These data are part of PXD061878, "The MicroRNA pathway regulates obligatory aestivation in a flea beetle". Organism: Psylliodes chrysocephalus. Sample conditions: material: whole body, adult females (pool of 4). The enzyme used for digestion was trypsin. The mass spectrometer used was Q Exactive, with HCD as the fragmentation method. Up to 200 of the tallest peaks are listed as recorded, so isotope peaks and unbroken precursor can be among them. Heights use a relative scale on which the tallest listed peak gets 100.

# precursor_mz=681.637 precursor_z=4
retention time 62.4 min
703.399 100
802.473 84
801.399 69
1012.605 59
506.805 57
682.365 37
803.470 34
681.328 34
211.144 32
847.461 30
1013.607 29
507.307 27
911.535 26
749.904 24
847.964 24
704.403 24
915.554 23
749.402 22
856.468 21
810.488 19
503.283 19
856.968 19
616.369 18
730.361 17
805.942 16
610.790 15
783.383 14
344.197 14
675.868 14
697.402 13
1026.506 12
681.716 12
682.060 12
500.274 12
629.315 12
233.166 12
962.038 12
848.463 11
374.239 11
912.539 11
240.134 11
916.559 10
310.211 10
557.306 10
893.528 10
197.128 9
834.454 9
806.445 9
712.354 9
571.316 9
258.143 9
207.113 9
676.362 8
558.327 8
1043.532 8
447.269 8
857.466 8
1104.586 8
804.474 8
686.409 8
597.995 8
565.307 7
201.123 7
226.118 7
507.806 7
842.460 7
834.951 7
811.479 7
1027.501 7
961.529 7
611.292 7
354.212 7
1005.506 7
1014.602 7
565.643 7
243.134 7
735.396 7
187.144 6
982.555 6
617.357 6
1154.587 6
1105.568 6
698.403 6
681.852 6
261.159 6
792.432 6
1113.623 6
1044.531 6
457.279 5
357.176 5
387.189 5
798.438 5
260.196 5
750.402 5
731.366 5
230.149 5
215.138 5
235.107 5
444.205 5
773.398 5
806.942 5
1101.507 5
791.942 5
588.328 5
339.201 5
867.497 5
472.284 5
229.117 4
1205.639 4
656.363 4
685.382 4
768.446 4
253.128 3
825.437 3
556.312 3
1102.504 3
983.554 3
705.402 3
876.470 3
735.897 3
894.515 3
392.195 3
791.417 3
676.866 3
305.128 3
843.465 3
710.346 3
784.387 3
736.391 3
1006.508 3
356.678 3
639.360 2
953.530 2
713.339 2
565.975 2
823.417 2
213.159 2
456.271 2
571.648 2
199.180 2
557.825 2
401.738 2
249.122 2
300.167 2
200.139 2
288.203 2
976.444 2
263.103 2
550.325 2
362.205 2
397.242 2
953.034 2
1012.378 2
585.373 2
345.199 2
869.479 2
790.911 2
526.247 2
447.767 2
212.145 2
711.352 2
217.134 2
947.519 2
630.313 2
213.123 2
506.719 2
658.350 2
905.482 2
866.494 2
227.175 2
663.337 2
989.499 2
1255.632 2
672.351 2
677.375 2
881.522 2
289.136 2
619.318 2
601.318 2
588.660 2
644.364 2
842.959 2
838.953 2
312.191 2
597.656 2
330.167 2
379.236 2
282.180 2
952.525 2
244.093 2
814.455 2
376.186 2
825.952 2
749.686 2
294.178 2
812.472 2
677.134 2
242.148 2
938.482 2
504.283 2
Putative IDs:
* KEEIETAPQKPVFLTPLVSLENLK (near certain, 99%)
Modifications: none
Molecular formula: C125H207N29O38
Bonds covered: 18 of 23
Source protein: Titin (PSYICH_LOCUS13344, A0A9P0D1M7)
Protein positions: 2060-2083
Protein's organism: Psylliodes chrysocephalus
Precursor neutral mass: 2722.519 Da
Order taken from the database: K1-E2, P8-Q9, K10-V12, L23-K24
Annotated peaks: y2 at 260.196; y3 at 374.239; y4 at 503.283; y5 at 616.369; y6 at 703.399; y7 at 802.473; y7²⁺ at 401.738; y8 at 915.554; y9 at 1012.605; y9²⁺ at 506.805; y22⁴⁺ at 617.357; b2 at 258.143; b3 at 387.189; b4 at 500.274; b5 at 629.315; b6 at 730.361; b7 at 801.399; b9 at 1026.506; b12²⁺ at 675.868; b13²⁺ at 749.402; b14²⁺ at 805.942; b15²⁺ at 856.468; b15³⁺ at 571.316; b17²⁺ at 961.529; y6-H2O at 685.382; b2-H2O at 240.134; b6-H2O at 712.354; b6-NH3 at 713.339; b6-H2O²⁺ at 356.678; b6-NH3²⁺ at 357.176; b7-H2O at 783.383; b7-H2O²⁺ at 392.195; b15-H2O²⁺ at 847.461; b17-H2O²⁺ at 952.525; a2 at 230.149; a5 at 601.318; precursor-H2O⁴⁺ at 677.134; int. LT-CO at 187.144; int. PV at 197.128; int. SL at 201.123; int. PL at 211.144; int. LV at 213.159; int. LT at 215.138; int. PQ at 226.118; int. FL-CO at 233.166; int. EI at 243.134; int. EN at 244.093; int. FL at 261.159; int. PLV at 310.211; int. LTP at 312.191; int. SLE at 330.167; int. PVF at 344.197; int. PQK at 354.212; int. FLT at 362.205; int. PLVS at 397.242; int. PVFL at 457.279; int. PVFLT at 558.327; int. PQKPVF at 697.402; int. PL M+1 at 212.145; int. PVF M+1 at 345.199; y4 M+1 at 504.283; y9²⁺ M+1 at 507.307; y9²⁺ M+2 at 507.806; b15³⁺ M+1 at 571.648; b5 M+1 at 630.313; int. PQKPVF M+1 at 698.403; y6 M+1 at 704.403; y6 M+2 at 705.402; b6 M+1 at 731.366; b13²⁺ M+1 at 749.904; b13²⁺ M+2 at 750.402; b7-H2O M+1 at 784.387; y7 M+1 at 803.470; y7 M+2 at 804.474; b14²⁺ M+1 at 806.445; b14²⁺ M+2 at 806.942; b15-H2O²⁺ M+1 at 847.964; b15-H2O²⁺ M+2 at 848.463; b15²⁺ M+1 at 856.968; b15²⁺ M+2 at 857.466; y8 M+1 at 916.559; b17-H2O²⁺ M+1 at 953.034; b17-H2O²⁺ M+2 at 953.530; b17²⁺ M+1 at 962.038; y9 M+1 at 1013.607; y9 M+2 at 1014.602; b9 M+1 at 1027.501